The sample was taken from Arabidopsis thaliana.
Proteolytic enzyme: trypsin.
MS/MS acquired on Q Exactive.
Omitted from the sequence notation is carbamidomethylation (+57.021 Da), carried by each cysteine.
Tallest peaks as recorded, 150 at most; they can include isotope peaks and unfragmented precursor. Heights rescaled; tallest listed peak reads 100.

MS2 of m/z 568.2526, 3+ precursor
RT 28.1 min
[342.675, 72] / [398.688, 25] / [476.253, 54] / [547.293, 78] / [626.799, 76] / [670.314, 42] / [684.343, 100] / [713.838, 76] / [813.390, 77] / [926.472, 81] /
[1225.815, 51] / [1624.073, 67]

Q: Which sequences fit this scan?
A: EM(ox)SSYYLEHASVDR
Estimated probability: 0.99

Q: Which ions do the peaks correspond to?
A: {"684.343": "y6", "926.472": "y8", "547.293": "y5", "813.390": "y7", "626.799": "y10++", "713.838": "y12++", "342.675": "y6++", "476.253": "y4", "670.314": "y11++", "398.688": "y7-NH3++"}

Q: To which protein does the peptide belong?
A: Glycine--tRNA ligase, chloroplastic/mitochondrial 2 (EDD1, Q8L785), residues 265 to 278; the same sequence is also encoded elsewhere (other genes: 4).

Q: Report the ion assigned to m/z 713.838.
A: At m/z 713.838 the ion is y12++, which denotes the last 12 residues (SSYYLEHASVDR), charge 2+.

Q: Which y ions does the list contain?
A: y4, y5, y6, y7, y8, y10, y11 and y12.

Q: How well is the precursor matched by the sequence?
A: m/z (calc) = 568.2508; error = +3.2 ppm.